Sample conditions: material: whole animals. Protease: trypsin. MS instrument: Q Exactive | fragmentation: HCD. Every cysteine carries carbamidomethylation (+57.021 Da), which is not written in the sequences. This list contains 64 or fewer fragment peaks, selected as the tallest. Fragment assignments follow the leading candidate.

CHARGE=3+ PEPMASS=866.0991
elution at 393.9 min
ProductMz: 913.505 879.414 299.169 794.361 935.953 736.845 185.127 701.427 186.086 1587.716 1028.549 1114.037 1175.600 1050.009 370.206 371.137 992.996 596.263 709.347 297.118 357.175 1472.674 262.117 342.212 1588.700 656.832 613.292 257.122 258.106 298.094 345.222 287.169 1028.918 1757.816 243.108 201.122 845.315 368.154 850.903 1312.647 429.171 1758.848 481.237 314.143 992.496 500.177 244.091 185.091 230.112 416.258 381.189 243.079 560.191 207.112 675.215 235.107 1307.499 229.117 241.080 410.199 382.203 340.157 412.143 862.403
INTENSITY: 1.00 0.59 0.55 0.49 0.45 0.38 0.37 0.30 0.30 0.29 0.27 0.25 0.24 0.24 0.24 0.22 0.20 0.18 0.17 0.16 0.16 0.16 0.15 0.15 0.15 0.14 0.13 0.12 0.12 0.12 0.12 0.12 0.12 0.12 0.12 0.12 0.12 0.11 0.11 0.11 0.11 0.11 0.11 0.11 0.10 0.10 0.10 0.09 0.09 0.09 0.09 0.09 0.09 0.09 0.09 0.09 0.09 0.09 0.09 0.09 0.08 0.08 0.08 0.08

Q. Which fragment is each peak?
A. 913.505 is y9+ | 879.414 is y16++ | 299.169 is b3+ | 794.361 is y14++ | 935.953 is y17++ | 736.845 is y13++ | 185.127 is b2+ | 701.427 is y7+ | 186.086 is int AN | 1587.716 is y14+ | 1114.037 is y21++ | 1175.600 is y11+ | 1050.009 is y19++ | 370.206 is b4+ | 992.996 is y18++ isotope | 596.263 is b7-NH3+ | 709.347 is b8-NH3+ | 357.175 is int GADI | 1472.674 is y13+ | 342.212 is y7-H2O++ | 656.832 is y12++ | 613.292 is b7+ | 257.122 is int ANA | 298.094 is int CH | 345.222 is y3+ | 1757.816 is y16+ | 243.108 is int NAG | 201.122 is int DI-CO | 850.903 is y15++ | 1312.647 is y12+ | 481.237 is b6-NH3+ | 314.143 is int ANAG | 992.496 is y18++ | 244.091 is int GAD | 416.258 is y4+ | 560.191 is int N[Deamidated]CHF | 229.117 is int DI | 410.199 is b5-NH3+

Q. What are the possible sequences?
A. LANAGADIIGIN[Deamidated]CHFDPDATLAGIR
Posterior probability: 0.99

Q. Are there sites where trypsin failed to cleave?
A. No.

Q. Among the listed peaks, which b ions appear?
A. b2, b3, b4 and b7.

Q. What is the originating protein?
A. Hcy-binding domain-containing protein (TRIADDRAFT_63716, B3RR62, Trichoplax adhaerens), residues 245 to 269.